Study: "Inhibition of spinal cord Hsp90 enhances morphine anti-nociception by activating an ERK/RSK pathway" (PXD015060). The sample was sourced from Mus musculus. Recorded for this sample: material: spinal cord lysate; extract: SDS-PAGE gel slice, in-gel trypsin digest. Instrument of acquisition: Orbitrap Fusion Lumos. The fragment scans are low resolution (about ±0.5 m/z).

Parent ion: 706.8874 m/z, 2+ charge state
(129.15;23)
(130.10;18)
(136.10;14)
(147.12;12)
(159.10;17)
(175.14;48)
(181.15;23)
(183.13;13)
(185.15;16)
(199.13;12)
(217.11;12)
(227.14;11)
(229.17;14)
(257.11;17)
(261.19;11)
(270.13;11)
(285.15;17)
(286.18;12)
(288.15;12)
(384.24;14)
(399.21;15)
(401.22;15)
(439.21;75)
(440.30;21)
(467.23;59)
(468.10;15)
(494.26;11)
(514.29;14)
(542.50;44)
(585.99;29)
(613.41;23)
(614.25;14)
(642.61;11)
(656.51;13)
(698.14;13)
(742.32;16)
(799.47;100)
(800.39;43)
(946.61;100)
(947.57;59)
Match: [Ammonia-loss]-QFAHFGEVILIR, 0.99
Molecular formula: C68H101N17O16
Explained intensity: 60%
Bonds covered: 8 of 11
Protein match: Synaptojanin-1 (Synj1, Q8CHC4)
Residues: 921-932
Organism: Mus musculus
Precursor neutral mass: 1411.760 Da
Order taken from the database: Q1-A3, G6-E7
Annotated peaks:
* 799.47 = y7+
* 946.61 = y8+
* 439.21 = a4+
* 947.57 = y8+ M+1
* 467.23 = b4+
* 175.14 = y1+
* 542.50 = y9++
* 613.41 = y5+
* 401.22 = y3+
* 468.10 = b4+ M+1
* 384.24 = y3-NH3+
* 614.25 = b5+
* 514.29 = y4+
* 698.14 = precursor-H2O++
* 288.15 = y2+
* 270.13 = y2-H2O+